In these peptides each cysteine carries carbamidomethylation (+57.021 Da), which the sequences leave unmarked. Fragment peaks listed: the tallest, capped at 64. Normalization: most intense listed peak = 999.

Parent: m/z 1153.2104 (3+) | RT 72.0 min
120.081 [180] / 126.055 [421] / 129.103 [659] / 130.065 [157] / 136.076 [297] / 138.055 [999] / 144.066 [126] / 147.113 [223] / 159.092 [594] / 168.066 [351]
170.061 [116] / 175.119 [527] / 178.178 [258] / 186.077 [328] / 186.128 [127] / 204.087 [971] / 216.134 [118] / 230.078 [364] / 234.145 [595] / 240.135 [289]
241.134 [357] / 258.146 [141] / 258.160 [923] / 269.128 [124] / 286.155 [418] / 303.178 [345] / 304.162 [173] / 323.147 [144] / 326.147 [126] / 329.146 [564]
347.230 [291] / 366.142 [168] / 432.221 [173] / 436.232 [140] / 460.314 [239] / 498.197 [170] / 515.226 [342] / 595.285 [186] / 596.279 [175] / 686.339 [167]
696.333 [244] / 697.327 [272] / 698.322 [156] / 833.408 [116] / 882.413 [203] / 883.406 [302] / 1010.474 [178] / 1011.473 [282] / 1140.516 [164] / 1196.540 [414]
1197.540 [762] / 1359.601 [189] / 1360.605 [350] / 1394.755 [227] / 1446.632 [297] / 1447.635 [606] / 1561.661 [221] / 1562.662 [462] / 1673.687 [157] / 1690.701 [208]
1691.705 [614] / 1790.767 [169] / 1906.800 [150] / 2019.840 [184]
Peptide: KEAESCDCLQ(+0.98)GFQLTHSLGGGTGSGM(+15.99)GTLLISK picked at isotope +1 - 15%; or KEAESCDCLQGFQ(+0.98)LTHSLGGGTGSGM(+15.99)GTLLISK picked at isotope +1 - 15%; or KEAESCDCLQ(+0.98)GFQ(+0.98)LTHSLGGGTGSGM(+15.99)GTLLISK - 10%; or KEAESCDCLQ(+0.98)GFQ(+0.98)LTHSLGGGTGSGM(+15.99)GTLLLSK - 10%
Measured neutral mass: 3456.609 Da (M+1 peak)
Marked peaks (first sequence):
120.081 [180] imm(F) / 126.055 [421] ? / 129.103 [659] y1-H2O / 130.065 [157] ? / 136.076 [297] ? / 138.055 [999] ? / 144.066 [126] ? / 147.113 [223] y1 / 159.092 [594] ? / 168.066 [351] ?
170.061 [116] ? / 175.119 [527] ? / 178.178 [258] ? / 186.077 [328] ? / 186.128 [127] ? / 204.087 [971] ? / 216.134 [118] y2-H2O / 230.078 [364] ? / 234.145 [595] y2 / 240.135 [289] b2-H2O
241.134 [357] ? / 258.146 [141] b2 / 258.160 [923] ? / 269.128 [124] ? / 286.155 [418] ? / 303.178 [345] ? / 304.162 [173] ? / 323.147 [144] ? / 326.147 [126] ? / 329.146 [564] ?
347.230 [291] y3 / 366.142 [168] ? / 432.221 [173] ? / 436.232 [140] ? / 460.314 [239] y4 / 498.197 [170] ? / 515.226 [342] ? / 595.285 [186] ? / 596.279 [175] ? / 686.339 [167] ?
696.333 [244] ? / 697.327 [272] ? / 698.322 [156] ? / 833.408 [116] ? / 882.413 [203] ? / 883.406 [302] ? / 1010.474 [178] ? / 1011.473 [282] ? / 1140.516 [164] ? / 1196.540 [414] ?
1197.540 [762] ? / 1359.601 [189] ? / 1360.605 [350] ? / 1394.755 [227] ? / 1446.632 [297] ? / 1447.635 [606] ? / 1561.661 [221] ? / 1562.662 [462] ? / 1673.687 [157] ? / 1690.701 [208] ?
1691.705 [614] ? / 1790.767 [169] ? / 1906.800 [150] ? / 2019.840 [184] ?

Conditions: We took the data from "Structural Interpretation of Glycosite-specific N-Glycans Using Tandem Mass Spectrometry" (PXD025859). The sample: organism: Mus musculus; material: brain; treatment: sialidase. The protease here was trypsin. Setup: Orbitrap Fusion Lumos, HCD.